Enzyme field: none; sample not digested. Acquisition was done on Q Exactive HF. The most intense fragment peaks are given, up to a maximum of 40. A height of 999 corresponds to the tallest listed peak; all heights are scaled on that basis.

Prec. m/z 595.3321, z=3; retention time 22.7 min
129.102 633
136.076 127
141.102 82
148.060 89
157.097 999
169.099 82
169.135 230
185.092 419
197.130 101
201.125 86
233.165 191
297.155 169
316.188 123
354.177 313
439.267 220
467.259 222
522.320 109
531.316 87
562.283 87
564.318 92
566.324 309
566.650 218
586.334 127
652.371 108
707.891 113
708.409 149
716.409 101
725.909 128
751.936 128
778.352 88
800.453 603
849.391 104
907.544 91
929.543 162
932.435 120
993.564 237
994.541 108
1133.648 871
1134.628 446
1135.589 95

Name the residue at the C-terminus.
S, that is, serine.

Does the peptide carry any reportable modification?
No modification to report.

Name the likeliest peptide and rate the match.
SPPAQGIPEAKVRHPLS
How sure: 99%
Could also be: n/a

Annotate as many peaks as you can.
y3: 316.19
y6: 708.41
y8: 907.54
y10: 1133.65
y12^2: 652.37
y13^2: 716.41
y14^2: 751.94
y15^2: 800.45
y16^3: 566.32
b2: 185.09
y2-H2O: 201.13
y13-NH3^2: 707.89
b14-H2O^2: 725.91
a2: 157.10
internal-PA-CO: 141.10
internal-PA: 169.10
internal-PAQ: 297.16
internal-PAQG: 354.18
internal-PAQGI: 467.26
internal-PPAQGI: 564.32